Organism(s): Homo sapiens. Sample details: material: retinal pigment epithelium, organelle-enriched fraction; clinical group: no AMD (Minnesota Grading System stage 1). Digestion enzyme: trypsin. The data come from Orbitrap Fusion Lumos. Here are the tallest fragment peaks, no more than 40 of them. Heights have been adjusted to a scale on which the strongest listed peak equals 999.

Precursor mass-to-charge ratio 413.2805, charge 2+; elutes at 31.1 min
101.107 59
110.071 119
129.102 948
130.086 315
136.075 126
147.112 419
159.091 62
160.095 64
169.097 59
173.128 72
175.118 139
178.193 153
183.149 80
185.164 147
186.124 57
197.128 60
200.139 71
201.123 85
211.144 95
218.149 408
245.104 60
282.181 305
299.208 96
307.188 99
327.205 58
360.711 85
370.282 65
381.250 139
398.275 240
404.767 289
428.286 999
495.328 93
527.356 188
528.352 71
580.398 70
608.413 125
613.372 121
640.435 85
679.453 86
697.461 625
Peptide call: KGIVPLAK, 0.99
Mods: none
Bond coverage: 7 of 7
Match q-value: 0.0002
From protein: Protein disulfide-isomerase A3 (PDIA3, P30101)
Species: Homo sapiens
Measured neutral mass: 824.546 Da
Specificity: one end was not made by the enzyme
Annotation: y(1) at 147.112 | y(2) at 218.149 | y(4) at 428.286 | y(5) at 527.356 | y(6) at 640.435 | y(7) at 697.461 | b(2) at 186.124 | b(3) at 299.208 | b(4) at 398.275 | b(5) at 495.328 | b(6) at 608.413 | b(7) at 679.453 | y(1)-H2O at 129.102 | y(1)-NH3 at 130.086 | y(2)-H2O at 200.139 | y(2)-NH3 at 201.123 | b(2)-NH3 at 169.097 | b(3)-NH3 at 282.181 | b(4)-NH3 at 381.250 | a(1) at 101.107 | a(4) at 370.282 | precursor-NH3 2+ at 404.767 | PL-CO internal at 183.149 | VP internal at 197.128 | PL internal at 211.144